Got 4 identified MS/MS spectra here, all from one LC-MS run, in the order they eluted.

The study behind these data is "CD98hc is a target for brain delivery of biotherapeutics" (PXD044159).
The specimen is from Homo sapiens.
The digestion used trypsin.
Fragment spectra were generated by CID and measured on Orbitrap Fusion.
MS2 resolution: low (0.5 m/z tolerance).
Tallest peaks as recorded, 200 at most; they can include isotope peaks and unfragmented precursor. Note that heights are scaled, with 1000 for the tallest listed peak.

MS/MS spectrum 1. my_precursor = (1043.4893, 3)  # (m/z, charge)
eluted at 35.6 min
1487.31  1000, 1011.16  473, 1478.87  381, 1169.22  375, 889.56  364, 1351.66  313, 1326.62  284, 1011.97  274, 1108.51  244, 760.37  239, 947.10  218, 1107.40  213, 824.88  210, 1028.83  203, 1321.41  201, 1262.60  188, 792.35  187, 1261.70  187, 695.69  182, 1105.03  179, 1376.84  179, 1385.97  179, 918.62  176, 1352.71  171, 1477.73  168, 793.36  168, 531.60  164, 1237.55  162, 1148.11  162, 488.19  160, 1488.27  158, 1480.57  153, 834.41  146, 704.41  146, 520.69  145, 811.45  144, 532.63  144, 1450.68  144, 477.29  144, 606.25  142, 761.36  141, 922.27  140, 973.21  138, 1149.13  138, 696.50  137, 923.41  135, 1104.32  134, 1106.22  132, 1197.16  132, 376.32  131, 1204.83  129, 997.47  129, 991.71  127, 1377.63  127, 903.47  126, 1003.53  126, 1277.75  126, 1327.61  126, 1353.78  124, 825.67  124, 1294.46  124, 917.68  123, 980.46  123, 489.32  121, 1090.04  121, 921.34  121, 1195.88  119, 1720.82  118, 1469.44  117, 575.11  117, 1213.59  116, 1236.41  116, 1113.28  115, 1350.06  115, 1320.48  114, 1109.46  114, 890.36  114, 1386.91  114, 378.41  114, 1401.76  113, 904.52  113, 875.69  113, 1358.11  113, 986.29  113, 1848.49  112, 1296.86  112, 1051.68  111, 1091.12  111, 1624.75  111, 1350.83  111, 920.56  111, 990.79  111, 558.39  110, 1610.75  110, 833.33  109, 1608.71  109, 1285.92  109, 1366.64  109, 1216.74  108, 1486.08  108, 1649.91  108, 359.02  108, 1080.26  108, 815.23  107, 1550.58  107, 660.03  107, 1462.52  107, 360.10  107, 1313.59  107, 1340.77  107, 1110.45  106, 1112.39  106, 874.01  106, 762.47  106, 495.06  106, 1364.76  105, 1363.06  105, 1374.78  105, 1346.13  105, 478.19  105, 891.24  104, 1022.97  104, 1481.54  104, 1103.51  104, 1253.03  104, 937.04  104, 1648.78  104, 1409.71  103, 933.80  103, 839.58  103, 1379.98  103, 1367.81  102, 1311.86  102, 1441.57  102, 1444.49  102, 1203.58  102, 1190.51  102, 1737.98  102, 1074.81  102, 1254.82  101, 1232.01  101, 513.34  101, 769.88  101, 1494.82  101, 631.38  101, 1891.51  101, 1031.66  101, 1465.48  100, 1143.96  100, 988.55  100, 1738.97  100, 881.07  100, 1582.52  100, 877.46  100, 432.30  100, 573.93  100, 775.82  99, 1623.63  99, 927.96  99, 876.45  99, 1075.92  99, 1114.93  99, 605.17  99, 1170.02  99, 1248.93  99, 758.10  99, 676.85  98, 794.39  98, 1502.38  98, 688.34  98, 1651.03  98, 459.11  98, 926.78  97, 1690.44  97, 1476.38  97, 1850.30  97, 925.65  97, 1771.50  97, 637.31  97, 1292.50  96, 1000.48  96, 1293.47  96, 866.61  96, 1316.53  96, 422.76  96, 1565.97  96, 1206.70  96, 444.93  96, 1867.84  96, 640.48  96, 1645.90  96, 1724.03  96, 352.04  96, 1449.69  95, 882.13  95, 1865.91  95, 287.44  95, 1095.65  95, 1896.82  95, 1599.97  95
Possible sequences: {"(+229.16)-EESEEAK(+229.16)EEEEGGEGEEGEETK(+229.16) selected as M+1": "high"}
PTMs: a TMT 6/10/11-plex tag on the N-terminus, a TMT 6/10/11-plex tag on K7 and a TMT 6/10/11-plex tag on K22
Cleavages seen: 16 of 21
From protein: Neurofilament light polypeptide (NEFL, P07196)
Taxon: Homo sapiens
Assigned peaks:
* 1011.16 = b14^2
* 889.56 = b11^2
* 1107.40 = y8
* 792.35 = y5
* 1261.70 = b7 or b19^2
* 1148.11 = y17^2
* 488.19 = b2
* 704.41 = b4
* 477.29 = y2
* 606.25 = y3
* 1197.16 = b18^2
* 376.32 = y1
* 921.34 = y6
* 575.11 = b3
* 1236.41 = y9
* 833.33 = b5
* 1608.71 = y13
* 1649.91 = b10 M+1
* 1648.78 = b10
* 933.80 = y15^2

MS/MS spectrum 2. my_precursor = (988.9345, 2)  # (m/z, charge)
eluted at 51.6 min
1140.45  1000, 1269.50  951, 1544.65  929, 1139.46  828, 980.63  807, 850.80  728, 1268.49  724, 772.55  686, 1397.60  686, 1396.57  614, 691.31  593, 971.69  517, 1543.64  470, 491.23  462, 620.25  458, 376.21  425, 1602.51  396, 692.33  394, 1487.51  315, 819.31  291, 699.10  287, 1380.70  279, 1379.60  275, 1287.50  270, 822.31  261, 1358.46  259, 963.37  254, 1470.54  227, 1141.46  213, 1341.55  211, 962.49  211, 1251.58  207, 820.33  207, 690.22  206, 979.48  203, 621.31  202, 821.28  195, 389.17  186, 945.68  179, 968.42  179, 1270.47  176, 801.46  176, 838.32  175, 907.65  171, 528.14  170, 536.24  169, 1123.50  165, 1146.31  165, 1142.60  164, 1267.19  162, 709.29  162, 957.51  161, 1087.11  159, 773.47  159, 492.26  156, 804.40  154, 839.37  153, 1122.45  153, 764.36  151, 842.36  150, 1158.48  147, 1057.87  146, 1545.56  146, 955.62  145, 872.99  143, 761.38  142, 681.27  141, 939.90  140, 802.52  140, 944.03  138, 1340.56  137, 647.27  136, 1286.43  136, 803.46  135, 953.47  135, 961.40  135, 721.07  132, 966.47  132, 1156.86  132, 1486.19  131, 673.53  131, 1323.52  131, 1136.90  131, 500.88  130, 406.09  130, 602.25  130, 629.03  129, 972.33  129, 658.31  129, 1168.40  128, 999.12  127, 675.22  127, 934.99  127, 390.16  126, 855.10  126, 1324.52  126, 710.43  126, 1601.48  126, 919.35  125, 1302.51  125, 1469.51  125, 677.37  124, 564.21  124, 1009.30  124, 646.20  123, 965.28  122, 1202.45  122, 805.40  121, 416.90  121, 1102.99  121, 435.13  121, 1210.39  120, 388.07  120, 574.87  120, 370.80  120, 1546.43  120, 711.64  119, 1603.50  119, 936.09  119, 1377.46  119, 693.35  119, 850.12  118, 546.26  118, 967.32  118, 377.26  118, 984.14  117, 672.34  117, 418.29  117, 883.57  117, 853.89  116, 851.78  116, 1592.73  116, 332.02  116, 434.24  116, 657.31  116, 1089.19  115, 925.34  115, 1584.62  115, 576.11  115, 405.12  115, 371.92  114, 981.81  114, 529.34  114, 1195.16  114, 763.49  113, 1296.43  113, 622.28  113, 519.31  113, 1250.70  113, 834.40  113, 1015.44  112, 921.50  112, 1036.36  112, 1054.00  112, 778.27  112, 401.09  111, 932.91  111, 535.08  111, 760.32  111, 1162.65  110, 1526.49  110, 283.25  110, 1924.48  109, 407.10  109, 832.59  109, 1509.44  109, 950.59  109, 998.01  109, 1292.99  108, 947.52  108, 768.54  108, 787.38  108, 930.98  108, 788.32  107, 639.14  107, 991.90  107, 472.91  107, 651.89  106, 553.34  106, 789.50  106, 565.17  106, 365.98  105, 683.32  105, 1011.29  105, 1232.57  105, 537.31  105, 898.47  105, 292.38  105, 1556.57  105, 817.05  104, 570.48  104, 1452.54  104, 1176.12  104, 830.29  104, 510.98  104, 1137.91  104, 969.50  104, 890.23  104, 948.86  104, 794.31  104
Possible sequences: {"YNGVFQEC(+57.02)C(+57.02)QAEDK(+229.16)": "high"}
PTMs: carbamidomethylation on C8, carbamidomethylation on C9 and a TMT 6/10/11-plex tag on K14
Cleavages seen: 11 of 13
From protein: Albumin (ALB, P02769)
Taxon: Bos taurus
Assigned peaks:
* 1140.45 = b9-H2O
* 1139.46 = y7
* 850.80 = y12^2
* 1268.49 = y8
* 772.55 = y10^2
* 1396.57 = y9
* 691.31 = y4
* 1543.64 = y10
* 491.23 = y2
* 620.25 = y3
* 376.21 = y1
* 819.31 = y5
* 1141.46 = b9-H2O M+1
* 979.48 = y6
* 621.31 = y3 M+1
* 838.32 = b7
* 709.29 = b6
* 492.26 = y2 M+1
* 1122.45 = y7-NH3
* 1158.48 = b9
* 681.27 = a6
* 1286.43 = b10
* 961.40 = y6-H2O
* 602.25 = y3-H2O
* 1601.48 = b13
* 1469.51 = b12-NH3
* 564.21 = b5-NH3
* 377.26 = y1 M+1
* 434.24 = b4

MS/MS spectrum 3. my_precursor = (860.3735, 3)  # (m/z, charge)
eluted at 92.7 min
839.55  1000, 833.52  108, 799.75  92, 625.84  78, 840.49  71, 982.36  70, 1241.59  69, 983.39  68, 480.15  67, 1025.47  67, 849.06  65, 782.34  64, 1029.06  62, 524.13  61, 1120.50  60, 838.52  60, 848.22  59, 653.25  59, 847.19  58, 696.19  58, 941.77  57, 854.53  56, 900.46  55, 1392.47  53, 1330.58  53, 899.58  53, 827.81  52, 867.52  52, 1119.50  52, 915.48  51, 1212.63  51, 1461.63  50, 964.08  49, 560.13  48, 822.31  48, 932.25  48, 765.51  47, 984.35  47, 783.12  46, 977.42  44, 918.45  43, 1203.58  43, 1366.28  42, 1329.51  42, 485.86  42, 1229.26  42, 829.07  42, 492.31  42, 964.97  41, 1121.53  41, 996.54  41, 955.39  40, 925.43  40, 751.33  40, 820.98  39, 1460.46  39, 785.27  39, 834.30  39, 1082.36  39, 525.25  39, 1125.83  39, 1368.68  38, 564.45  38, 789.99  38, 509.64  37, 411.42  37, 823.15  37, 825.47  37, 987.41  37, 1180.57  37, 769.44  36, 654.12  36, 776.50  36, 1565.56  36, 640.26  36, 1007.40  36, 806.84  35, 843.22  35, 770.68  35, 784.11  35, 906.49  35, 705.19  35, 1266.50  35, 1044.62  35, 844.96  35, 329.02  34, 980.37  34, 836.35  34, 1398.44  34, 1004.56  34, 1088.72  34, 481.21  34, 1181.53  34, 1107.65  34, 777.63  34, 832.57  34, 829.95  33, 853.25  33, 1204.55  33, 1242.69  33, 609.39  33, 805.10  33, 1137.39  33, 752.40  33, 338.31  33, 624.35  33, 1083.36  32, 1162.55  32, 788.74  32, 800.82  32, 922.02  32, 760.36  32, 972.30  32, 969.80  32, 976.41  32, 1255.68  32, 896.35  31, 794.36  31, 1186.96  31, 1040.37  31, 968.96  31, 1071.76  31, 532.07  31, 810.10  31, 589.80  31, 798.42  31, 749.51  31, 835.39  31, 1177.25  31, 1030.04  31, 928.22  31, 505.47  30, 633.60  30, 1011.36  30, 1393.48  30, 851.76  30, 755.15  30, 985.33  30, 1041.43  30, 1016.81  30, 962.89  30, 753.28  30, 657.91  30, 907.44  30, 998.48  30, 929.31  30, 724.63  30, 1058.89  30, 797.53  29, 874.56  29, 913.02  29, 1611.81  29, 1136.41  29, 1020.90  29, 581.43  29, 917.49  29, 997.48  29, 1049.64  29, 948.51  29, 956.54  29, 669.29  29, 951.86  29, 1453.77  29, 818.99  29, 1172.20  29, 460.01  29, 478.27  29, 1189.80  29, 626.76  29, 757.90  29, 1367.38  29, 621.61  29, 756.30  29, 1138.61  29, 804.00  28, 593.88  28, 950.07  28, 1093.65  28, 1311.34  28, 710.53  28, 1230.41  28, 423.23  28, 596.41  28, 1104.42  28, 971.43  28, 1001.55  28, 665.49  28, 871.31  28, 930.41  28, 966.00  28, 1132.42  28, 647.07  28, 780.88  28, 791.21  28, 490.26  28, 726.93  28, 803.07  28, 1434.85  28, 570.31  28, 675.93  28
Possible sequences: {"(+229.16)-TQYEAM(+15.99)ASSN(+0.98)MHEAEEWYR": "fairly high", "(+229.16)-TQYEAMASSN(+0.98)M(+15.99)HEAEEWYR": "very low"}
Localization is not certain.
PTMs: a TMT 6/10/11-plex tag on the N-terminus, oxidation on M6 and deamidation on N10
Cleavages seen: 5 of 18
From protein: Glial fibrillary acidic protein (GFAP, P14136)
Taxon: Homo sapiens
Assigned peaks, assuming the first:
* 799.75 = b12^2
* 982.36 = y7
* 782.34 = y5
* 1119.50 = y8
* 1329.51 = b10
* 751.33 = b4

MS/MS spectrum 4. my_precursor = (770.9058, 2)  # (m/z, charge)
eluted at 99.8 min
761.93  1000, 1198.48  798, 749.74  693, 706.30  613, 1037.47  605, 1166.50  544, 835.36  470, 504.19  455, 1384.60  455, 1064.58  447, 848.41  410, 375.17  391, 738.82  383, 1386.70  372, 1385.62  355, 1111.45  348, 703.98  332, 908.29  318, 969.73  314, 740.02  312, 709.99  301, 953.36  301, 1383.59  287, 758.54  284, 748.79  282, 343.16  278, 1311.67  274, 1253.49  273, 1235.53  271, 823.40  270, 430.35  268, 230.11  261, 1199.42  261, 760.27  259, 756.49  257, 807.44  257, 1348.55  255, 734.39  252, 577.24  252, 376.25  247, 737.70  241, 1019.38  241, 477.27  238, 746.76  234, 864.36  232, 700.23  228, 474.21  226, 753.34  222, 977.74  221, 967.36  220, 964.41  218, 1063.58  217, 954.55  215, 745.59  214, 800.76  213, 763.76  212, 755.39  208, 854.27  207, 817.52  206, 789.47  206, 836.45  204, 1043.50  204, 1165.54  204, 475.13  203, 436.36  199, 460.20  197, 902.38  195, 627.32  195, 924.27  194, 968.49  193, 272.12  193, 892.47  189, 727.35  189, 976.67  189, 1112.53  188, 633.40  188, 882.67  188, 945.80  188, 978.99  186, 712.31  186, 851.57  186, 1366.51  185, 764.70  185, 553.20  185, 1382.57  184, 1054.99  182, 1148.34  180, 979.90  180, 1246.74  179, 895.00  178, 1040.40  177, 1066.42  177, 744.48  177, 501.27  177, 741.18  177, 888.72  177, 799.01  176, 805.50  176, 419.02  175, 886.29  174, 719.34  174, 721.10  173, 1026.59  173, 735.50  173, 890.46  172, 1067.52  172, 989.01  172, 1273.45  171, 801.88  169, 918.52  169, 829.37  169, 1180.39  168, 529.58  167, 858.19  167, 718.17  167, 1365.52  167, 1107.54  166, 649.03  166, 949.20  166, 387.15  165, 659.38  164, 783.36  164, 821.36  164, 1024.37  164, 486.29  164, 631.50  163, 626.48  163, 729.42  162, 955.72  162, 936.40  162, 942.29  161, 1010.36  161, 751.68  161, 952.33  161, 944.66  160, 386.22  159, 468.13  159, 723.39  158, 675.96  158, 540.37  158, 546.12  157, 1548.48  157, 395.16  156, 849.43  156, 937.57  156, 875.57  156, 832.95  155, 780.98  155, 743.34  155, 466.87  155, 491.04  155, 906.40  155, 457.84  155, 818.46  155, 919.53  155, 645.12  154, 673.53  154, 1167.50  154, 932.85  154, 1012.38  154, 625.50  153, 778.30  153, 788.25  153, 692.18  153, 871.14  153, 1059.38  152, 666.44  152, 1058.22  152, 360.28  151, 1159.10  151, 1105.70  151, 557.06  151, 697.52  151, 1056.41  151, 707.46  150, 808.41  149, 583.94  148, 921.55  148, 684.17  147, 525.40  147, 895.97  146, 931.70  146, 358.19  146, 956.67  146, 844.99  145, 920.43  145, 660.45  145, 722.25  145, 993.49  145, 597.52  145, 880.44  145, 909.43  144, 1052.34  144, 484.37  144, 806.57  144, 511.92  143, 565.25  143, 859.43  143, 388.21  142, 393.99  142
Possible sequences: {"(+229.16)-LSFETTEESLR": "high"}
PTMs: a TMT 6/10/11-plex tag on the N-terminus
Cleavages seen: 9 of 10
From protein: Heterogeneous nuclear ribonucleoproteins A2/B1 (HNRNPA2B1, P22626)
Taxon: Homo sapiens
Assigned peaks:
* 761.93 = precursor-H2O^2
* 1198.48 = y10
* 706.30 = b4
* 1037.47 = b7
* 1166.50 = b8
* 835.36 = y7
* 504.19 = y4
* 375.17 = y3
* 1111.45 = y9
* 908.29 = b6
* 343.16 = b1
* 1253.49 = b9
* 1235.53 = b9-H2O
* 1199.42 = y10 M+1
* 807.44 = b5
* 734.39 = y6
* 577.24 = b3
* 964.41 = y8
* 836.45 = y7 M+1
* 1112.53 = y9 M+1
* 1167.50 = b8 M+1
* 707.46 = b4 M+1
* 808.41 = b5 M+1
* 909.43 = b6 M+1